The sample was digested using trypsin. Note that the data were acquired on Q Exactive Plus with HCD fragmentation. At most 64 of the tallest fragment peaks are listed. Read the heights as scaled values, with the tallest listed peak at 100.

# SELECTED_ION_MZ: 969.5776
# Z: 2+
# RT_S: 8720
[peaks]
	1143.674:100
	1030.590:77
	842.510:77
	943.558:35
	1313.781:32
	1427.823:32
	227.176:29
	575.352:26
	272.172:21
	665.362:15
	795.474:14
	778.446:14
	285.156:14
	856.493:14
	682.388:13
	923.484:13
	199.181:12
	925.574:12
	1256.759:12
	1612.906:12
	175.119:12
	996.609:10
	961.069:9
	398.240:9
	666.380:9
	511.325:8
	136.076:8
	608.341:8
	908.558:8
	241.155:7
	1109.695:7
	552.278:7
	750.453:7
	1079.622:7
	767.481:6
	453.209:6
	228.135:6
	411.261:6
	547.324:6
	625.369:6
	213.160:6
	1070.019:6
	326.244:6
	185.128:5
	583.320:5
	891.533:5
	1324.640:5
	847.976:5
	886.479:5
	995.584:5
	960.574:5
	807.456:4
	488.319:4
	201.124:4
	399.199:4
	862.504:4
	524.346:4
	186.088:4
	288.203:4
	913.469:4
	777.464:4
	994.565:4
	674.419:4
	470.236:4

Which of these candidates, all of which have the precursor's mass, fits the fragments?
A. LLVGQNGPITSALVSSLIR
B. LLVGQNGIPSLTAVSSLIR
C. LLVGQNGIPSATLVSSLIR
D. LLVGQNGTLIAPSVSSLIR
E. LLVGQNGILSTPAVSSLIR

Candidate E. Match counts for b and y ions: 16 for A, 18 for B, 18 for C, 16 for D and 23 for E.

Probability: 0.99
What each peak is:
y1	175.12
y2	288.20
y4	488.32
y5	575.35
y6	674.42
y8	842.51
y9	943.56
y10	1030.59
y11	1143.67
y12	1256.76
y13	1313.78
y14	1427.82
y15^2+	778.45
y16	1612.91
y17^2+	856.49
b2	227.18
b3	326.24
b5	511.33
b6	625.37
b7	682.39
b8	795.47
b9	908.56
b10	995.58
y17-NH3^2+	847.98
b6-NH3	608.34
b7-NH3	665.36
b8-H2O	777.46
b9-NH3	891.53
a2	199.18
a8	767.48
parent-H2O^2+	960.57
parent-NH3^2+	961.07
internal GQ	186.09
internal LS	201.12
internal LV	213.16
internal VGQ	285.16
internal LVGQ	398.24
internal VGQN	399.20